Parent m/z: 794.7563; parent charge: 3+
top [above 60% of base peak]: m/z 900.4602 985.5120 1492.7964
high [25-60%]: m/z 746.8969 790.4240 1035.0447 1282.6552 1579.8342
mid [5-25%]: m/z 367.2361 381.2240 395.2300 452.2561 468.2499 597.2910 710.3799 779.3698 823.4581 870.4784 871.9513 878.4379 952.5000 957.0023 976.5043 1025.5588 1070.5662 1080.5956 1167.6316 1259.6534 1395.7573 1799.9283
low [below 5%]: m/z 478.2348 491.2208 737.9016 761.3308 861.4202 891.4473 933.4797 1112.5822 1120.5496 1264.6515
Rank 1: ELAVGLGYSPLDSKELLESFSK, very high, 99%
Modifications: none | Calculated mass: 2381.2366 Da | Intensity explained: 88% | Bond coverage: 17 of 21 | Order not shown by the fragments: E1-L2, S19-K22
Ions assigned: y4 (468.2499); y5 (597.2910); y6 (710.3799); y7 (823.4581); y8 (952.5000); y9 (1080.5956); y10 (1167.6316); y11 (1282.6552); y12 (1395.7573); y13 (1492.7964); y13++ (746.8969); y14 (1579.8342); y14++ (790.4240); y15++ (871.9513); y16 (1799.9283); y16++ (900.4602); y17++ (957.0023); y18++ (985.5120); y19++ (1035.0447); y20++ (1070.5662); y11-H2O (1264.6515); y13-H2O++ (737.9016); y16-H2O++ (891.4473); y18-H2O++ (976.5043); b4-H2O (395.2300); b5-H2O (452.2561)

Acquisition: The sample analysed here came from Arabidopsis thaliana. Sample conditions: material: rosette leaf, StrepTactin affinity eluate. enzyme=trypsin. Note that the instrument was Q Exactive.